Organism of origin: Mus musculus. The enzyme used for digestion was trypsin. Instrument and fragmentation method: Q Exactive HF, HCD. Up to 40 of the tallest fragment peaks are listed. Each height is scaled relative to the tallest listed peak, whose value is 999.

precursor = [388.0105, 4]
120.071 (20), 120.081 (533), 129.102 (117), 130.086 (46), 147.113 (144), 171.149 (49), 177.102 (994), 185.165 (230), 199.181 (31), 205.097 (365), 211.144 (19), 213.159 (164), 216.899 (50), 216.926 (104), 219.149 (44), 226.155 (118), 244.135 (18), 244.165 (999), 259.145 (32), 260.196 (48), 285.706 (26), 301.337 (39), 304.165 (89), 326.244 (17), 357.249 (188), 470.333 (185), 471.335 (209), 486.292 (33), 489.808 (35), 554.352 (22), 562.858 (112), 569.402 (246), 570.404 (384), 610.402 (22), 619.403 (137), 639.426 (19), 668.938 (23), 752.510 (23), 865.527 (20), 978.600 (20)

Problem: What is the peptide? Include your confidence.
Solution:
* IVVLLQRLKPEIK (near certain, 98%)

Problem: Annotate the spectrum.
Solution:
ion	m/z
y1+	147.113
y2+	260.196
y4+	486.292
y9++	562.858
y10++	619.403
y11++	668.938
b2+	213.159
y1-H2O+	129.102
y1-NH3+	130.086
y9-NH3++	554.352
y10-H2O++	610.402
a2+	185.165
Further peaks fit a co-eluting peptide: GFVLLPK, 2+, precursor 387.25. Ions: b2+ 205.097, y2+ 244.165, b3+ 304.165, y3+ 357.249, y4+ 470.333, y5+ 569.402